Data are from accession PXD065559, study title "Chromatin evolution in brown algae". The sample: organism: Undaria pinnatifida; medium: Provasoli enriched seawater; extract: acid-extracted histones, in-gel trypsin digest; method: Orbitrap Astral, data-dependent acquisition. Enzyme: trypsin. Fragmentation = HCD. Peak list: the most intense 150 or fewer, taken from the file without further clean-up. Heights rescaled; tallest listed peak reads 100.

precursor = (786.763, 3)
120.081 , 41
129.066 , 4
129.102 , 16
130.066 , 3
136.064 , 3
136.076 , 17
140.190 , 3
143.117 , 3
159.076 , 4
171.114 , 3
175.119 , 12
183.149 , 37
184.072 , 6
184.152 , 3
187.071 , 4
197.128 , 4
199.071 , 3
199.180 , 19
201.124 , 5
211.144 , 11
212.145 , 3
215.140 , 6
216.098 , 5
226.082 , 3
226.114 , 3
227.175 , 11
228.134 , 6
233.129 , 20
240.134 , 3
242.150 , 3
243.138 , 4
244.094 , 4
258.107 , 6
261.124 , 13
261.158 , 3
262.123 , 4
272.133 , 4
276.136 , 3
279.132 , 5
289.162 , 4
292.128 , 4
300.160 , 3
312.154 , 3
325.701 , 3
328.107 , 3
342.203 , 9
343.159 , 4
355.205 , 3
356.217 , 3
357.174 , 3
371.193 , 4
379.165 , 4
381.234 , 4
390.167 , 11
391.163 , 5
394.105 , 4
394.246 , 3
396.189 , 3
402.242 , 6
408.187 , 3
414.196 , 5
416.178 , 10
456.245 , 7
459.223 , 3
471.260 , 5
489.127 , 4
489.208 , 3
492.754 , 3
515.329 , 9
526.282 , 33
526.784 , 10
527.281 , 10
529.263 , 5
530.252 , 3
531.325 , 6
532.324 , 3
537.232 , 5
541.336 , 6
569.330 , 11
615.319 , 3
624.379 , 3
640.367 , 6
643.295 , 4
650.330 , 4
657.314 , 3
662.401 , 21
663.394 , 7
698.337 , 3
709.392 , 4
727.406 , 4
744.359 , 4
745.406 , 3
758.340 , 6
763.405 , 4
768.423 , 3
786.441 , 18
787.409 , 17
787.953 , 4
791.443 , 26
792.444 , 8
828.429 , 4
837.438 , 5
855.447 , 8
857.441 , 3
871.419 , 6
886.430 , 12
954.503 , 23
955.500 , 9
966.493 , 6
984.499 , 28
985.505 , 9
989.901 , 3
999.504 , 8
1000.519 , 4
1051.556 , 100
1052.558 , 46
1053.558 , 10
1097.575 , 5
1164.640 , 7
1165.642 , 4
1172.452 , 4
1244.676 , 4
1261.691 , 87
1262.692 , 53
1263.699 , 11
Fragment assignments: 175.12 y(1) | 289.16 y(2) | 402.24 y(3) | 515.33 y(4) | 662.40 y(5) | 791.44 y(6) | 954.50 y(7) | 1051.56 y(8) | 526.28 y(8)^2+ | 1164.64 y(9) | 1261.69 y(10) | 227.18 b(2) | 342.20 b(3) | 569.33 b(6) | 640.37 b(7) | 984.50 b(10) | 1097.58 b(11) | 272.13 y(2)-NH3 | 1244.68 y(10)-NH3 | 709.39 b(8)-H2O | 837.44 b(9)-H2O | 966.49 b(10)-H2O | 199.18 a(2) | 541.34 a(6) | 129.07 int. AG | 143.12 int. VA-CO | 159.08 int. AS | 171.11 int. VA | 183.15 int. IP-CO | 187.07 int. DA | 211.14 int. IP | 216.10 int. SQ | 228.13 int. IN | 233.13 int. PY-CO | 244.09 int. DAG | 258.11 int. QE | 261.12 int. PY | 261.16 int. FI | 343.16 int. DAGV | 357.17 int. LDAG | 371.19 int. QEI | 390.17 int. PYE | 416.18 int. ASQE | 471.26 int. PLPY | 537.23 int. PYEF | 763.41 int. PYEFII | 120.08 immonium F | 136.08 immonium Y | 184.15 int. IP-CO iso1 | 212.15 int. IP iso1 | 526.78 y(8)^2+ iso1 | 527.28 y(8)^2+ iso2 | 792.44 y(6) iso1 | 955.50 y(7) iso1 | 985.51 b(10) iso1 | 1052.56 y(8) iso1 | 1053.56 y(8) iso2 | 1165.64 y(9) iso1 | 1262.69 y(10) iso1 | 1263.70 y(10) iso2
Top candidate: LLDAGVASQEIPLPYEFIINR
Certainty: 50%
Lower-ranked matches: LLDAGVASQEIPLPYEFLINR 50%
Measured neutral mass: 2357.267 Da